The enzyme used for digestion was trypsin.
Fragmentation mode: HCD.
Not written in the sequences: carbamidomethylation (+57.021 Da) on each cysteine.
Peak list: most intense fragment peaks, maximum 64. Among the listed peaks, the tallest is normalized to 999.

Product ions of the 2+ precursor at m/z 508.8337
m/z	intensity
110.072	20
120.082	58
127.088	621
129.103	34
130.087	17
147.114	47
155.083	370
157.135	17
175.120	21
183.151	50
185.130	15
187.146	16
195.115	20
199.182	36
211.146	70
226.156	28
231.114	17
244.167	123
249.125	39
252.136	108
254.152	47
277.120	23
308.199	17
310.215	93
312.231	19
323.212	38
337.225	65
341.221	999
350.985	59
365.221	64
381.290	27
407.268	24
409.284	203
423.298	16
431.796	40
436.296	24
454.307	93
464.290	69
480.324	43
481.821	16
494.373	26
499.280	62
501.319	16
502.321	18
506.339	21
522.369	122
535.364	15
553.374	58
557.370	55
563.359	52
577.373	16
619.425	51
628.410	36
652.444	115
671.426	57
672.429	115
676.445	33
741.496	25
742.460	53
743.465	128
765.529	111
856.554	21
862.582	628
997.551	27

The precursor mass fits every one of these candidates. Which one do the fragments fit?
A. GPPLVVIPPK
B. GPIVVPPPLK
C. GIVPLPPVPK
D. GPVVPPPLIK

Chosen: A (GPPLVVIPPK).

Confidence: almost certain
Interpreted peaks: y1 147.11 | y2 244.17 | y3 341.22 | y4 454.31 | y5 553.37 | y6 652.44 | y7 765.53 | y8 862.58 | y8 2+ 431.80 | y9 2+ 480.32 | b2 155.08 | b3 252.14 | b4 365.22 | b5 464.29 | b6 563.36 | b7 676.45 | y1-H2O 129.10 | y1-NH3 130.09 | y2-H2O 226.16 | y3-H2O 323.21 | y4-H2O 436.30 | a2 127.09 | a4 337.23 | a6 535.36 | int PL-CO 183.15 | int PP 195.12 | int PL 211.15 | int PPL 308.20 | int PLV 310.22 | int LVV 312.23 | int PPLV 407.27 | int PLVV 409.28 | int PPLVV 506.34 | int PLVVI 522.37 | int PPLVVI 619.43